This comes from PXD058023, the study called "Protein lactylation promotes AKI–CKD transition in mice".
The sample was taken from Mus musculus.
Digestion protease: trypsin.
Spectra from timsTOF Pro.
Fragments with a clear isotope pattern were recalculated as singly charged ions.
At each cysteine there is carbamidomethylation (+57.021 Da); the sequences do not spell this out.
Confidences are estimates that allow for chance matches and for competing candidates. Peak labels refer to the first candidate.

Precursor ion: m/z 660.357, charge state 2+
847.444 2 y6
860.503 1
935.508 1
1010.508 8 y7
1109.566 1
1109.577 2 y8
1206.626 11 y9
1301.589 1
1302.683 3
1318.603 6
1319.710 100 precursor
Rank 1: LPVYNK(hib)SAWR (doubtful, 35%)
Neutral mass: 1318.699 Da